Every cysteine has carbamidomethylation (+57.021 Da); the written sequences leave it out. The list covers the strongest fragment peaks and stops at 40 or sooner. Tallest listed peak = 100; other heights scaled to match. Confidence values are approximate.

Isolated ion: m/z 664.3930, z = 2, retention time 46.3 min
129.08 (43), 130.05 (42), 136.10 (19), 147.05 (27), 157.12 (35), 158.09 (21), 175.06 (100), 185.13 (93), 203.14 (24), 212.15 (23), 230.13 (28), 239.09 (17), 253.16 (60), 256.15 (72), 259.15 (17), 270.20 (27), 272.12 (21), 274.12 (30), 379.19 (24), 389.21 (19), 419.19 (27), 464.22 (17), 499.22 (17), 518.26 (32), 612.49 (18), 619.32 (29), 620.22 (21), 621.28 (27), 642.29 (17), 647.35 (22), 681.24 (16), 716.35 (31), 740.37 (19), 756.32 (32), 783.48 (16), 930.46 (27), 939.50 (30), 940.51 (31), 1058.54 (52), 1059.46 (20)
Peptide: IRQTLQAQLTR [99%]
Mods: none
Elemental formula: C56H102N20O17
Error: -1.3 ppm
Backbone bonds with an ion: 7 of 10
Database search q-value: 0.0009
Source protein: Ubiquinone biosynthesis accessory factor UbiK (ubiK, Q46868)
Location: 33-43
Protein's organism: Escherichia coli
Observed mass: 1326.771 Da
Order not fixed by the main ion series: I1-R2, A7-Q8, L9-T10
Peaks accounted for: 157.12: y(1)-H2O+, 175.06: y(1)+, 253.16: b(2)-NH3+, 259.15: y(2)-NH3+, 270.20: b(2)+, 389.21: y(3)+, 499.22: b(4)+, 716.35: y(6)+, 740.37: b(6)+, 783.48: a(7)+, 930.46: y(8)+, 939.50: b(8)+, 1058.54: y(9)+, 1059.46: y(9)+ isotope

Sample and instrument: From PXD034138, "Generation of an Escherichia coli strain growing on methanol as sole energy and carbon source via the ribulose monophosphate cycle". Species: Escherichia coli. Conditions of this sample: material: cells. Proteins were proteolysed with trypsin. Data were collected on Orbitrap Fusion Lumos. Fragment masses are of low resolution, good to about 0.5 m/z.